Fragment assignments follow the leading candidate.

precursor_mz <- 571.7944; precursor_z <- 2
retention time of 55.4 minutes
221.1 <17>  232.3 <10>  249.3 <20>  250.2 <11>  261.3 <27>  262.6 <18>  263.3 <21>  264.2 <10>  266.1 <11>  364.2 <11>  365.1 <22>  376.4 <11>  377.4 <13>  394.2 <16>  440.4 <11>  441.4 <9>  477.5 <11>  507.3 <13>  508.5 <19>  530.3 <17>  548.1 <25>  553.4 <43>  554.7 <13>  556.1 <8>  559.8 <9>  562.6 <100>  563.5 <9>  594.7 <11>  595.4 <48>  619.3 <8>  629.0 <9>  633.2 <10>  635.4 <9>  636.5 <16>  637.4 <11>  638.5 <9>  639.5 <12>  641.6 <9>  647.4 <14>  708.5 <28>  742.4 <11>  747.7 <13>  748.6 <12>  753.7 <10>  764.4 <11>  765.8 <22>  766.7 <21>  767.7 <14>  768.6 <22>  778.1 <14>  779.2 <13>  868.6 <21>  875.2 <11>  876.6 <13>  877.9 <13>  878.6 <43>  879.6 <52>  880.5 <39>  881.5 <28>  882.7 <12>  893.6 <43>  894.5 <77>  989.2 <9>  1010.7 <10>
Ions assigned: 365.1 is y3, 595.4 is y5, 708.5 is y6, 894.5 is y8, 249.3 is b2, 364.2 is b3, 647.4 is b6, 893.6 is b8, 232.3 is y2-H2O, 530.3 is b5-H2O, 221.1 is a2, 562.6 is prec-H2O++
Suggested sequence: TFDAIVMDPK[Label:13C(6)] (high)
PTMs: a heavy SILAC label on K10 | Chemical formula: C45[13C]6H81N11O16S | Monoisotopic mass: 1141.5785 Da | Mass error: -3.7 ppm | Backbone bonds with an ion: 7 of 9 | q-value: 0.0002 | Source protein: Protein disulfide-isomerase A4 (Pdia4, P08003) | Location: 527-536 | Observed mass: 1141.574 Da | Residues whose order the peaks leave open: T1-F2, P9-K10

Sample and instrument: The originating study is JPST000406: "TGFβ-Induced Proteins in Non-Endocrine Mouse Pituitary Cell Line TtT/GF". The sample was prepared from Mus musculus. The study asks which proteins are induced by TGFβ in the mouse pituitary cell line TtT/GF, which has folliculostellate and pericyte-like properties. SILAC was used: vehicle-treated cells in light medium were mixed with heavy-labelled cells treated with TGFβ or with the TGFβ receptor I inhibitor SB431542, in three experiments, with fractionated samples measured twice. TtT/GF cells SILAC-labelled (light Arg/Lys vs 13C6 Arg/Lys); vehicle (light) mixed with TGFβ or SB431542 (heavy) samples; proteins fractionated into about 24 fractions; LC-MS/MS on LTQ Orbitrap. Conditions of this sample: strain: TtT/GF; material: cultured cells; silac mix: vehicle (light) and TGFβ (heavy); fraction: fraction 3. For digestion, trypsin was used. MS/MS acquired on LTQ Orbitrap. Low-resolution MS/MS; allow 0.5 m/z on fragment masses.